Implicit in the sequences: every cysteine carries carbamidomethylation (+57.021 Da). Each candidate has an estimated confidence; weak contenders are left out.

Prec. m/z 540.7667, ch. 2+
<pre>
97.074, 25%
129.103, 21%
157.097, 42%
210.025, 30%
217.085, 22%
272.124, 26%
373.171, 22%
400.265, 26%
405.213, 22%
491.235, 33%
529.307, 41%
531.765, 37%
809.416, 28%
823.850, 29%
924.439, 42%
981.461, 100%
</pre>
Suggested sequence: none found
Measured neutral mass: 1079.519 Da

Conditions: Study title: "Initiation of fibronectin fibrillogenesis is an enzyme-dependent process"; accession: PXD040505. The sample is from Homo sapiens. Proteins reduced with DTT, alkylated with iodoacetamide, trypsin digested in solution or in gel; C18 desalting; reverse-phase nanoLC on a Reprosil capillary; Q Exactive Plus or HF, positive mode, top 10 or top 18 HCD; MaxQuant or Andromeda search with lysine oxidation as a variable modification. Enzymatic digestion was performed using trypsin. Fragmentation was carried out by HCD.